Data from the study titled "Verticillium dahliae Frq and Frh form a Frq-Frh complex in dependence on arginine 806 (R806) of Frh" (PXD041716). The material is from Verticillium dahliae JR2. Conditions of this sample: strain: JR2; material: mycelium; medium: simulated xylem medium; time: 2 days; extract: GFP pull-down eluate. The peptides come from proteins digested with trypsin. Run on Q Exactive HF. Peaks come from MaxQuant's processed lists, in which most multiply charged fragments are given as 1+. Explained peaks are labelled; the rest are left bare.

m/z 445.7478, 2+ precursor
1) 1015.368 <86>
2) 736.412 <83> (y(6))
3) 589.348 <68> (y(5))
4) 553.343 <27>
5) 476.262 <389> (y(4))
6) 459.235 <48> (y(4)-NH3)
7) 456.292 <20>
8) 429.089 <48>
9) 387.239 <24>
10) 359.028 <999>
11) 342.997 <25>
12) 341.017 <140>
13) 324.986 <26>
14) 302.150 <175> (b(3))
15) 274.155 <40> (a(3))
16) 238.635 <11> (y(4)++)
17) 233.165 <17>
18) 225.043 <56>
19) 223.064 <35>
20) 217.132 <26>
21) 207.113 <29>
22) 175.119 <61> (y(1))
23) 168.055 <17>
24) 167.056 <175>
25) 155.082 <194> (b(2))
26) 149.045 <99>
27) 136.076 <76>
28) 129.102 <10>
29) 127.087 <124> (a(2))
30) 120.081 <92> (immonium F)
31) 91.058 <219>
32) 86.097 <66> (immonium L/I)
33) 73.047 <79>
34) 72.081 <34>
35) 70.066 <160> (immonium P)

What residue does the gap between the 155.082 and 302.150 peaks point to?
The gap amounts to 147.068; the matching residue is phenylalanine (F) at residue mass 147.068.

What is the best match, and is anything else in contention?
1. GPFLPGFR, 95%

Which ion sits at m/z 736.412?
The peak at m/z 736.412 is assigned to y(6), which represents the last 6 residues (FLPGFR), charge 1+.

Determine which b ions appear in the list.
b2 and b3.